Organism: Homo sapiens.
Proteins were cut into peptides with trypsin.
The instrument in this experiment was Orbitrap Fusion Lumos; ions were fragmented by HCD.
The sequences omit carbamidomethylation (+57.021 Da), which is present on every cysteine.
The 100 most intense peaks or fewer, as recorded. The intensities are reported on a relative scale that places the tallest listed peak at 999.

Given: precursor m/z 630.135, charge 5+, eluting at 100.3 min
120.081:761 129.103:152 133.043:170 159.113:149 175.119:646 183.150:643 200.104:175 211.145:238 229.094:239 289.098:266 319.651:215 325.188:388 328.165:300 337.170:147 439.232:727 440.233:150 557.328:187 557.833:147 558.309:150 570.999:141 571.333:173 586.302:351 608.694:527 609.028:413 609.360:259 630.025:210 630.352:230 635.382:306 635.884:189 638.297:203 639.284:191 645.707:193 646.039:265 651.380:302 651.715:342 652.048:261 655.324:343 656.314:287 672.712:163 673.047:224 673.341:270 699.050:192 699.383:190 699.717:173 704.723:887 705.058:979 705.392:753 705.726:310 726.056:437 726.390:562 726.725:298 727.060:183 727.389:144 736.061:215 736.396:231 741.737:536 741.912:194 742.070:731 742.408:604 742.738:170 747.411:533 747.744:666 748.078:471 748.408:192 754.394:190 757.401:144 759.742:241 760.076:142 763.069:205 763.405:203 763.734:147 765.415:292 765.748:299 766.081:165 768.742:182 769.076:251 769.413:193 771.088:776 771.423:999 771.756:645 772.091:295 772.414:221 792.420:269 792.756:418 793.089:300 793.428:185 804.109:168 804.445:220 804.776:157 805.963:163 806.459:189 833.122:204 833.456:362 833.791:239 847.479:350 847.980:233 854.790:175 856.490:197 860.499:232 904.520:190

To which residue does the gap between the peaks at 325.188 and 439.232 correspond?
The gap equals 114.044 and corresponds to asparagine (N), which has a residue mass of 114.043.

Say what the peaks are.
175.119  y1 +R
860.499  y7
557.328  y9^2+ +PR
635.382  y10^2+ +R
672.712  y16^3+
726.056  y17^3+ +C
768.742  y18^3+ +Q
792.420  y19^3+ +A
211.145  b2 +PL
325.188  b3 +N
439.232  b4 +N
586.302  b5 +F
741.912  y12-NH3^2+
805.963  y13-NH3^2+
655.324  b6-H2O
754.394  b7-H2O
183.150  a2
558.309  a5
120.081  Imm-F
133.043  Imm-C(cam)
440.233  b4 M+1
557.833  y9^2+ M+1
635.884  y10^2+ M+1
673.047  y16^3+ M+1
726.390  y17^3+ M+1
726.725  y17^3+ M+2
727.060  y17^3+ M+3
769.076  y18^3+ M+1
769.413  y18^3+ M+2
792.756  y19^3+ M+1
793.089  y19^3+ M+2
793.428  y19^3+ M+3
806.459  y13-NH3^2+ M+1

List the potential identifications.
1) PLNNFSVAQCQLM(ox)KTERPRPNTFIIR, 99%

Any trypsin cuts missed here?
1, located after K14.

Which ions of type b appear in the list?
b2, b3, b4 and b5.

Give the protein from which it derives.
RAC-alpha serine/threonine-protein kinase (AKT1, P31749), residues 51 to 76.